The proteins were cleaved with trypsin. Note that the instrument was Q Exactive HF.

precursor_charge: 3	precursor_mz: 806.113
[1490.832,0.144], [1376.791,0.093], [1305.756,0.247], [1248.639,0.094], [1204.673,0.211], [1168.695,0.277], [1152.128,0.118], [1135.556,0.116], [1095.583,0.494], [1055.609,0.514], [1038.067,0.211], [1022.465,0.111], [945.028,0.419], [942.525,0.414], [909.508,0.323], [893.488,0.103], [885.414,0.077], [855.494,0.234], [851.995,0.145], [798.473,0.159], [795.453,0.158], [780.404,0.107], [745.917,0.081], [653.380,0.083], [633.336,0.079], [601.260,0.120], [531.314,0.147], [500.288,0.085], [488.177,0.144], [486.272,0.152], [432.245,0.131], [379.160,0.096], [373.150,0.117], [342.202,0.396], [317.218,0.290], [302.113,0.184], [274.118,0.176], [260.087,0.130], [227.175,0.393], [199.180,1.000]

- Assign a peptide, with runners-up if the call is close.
  1. ILDWADIVNAHIVSGPGIVEGLK (confidence 99%)

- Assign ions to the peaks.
  a(2) (199.18) | y(11) (1055.61) | y(21)^2 (1095.58) | y(19)^2 (945.03) | b(3) (342.20) | b(2) (227.18) | y(18)^2 (909.51) | y(3) (317.22) | y(12) (1168.70) | y(13) (1305.76) | y(20)^2 (1038.07) | internal-DW (302.11) | internal-DW-CO (274.12) | y(16)^2 (795.45) | y(17)^2 (852.00) | internal-DWAD (488.18) | y(15) (1490.83) | y(22)^2 (1152.13) | internal-DWA (373.15) | b(11) (1248.64) | y(14) (1376.79) | y(13)^2 (653.38) | y(15)^2 (745.92)
Looks chimeric with: SDGFPTLLFFPAGNK [z=2] - b(3) (260.09) | y(6) (633.34) | y(7) (780.40) | y(8) (893.49) | y(11) (1204.67)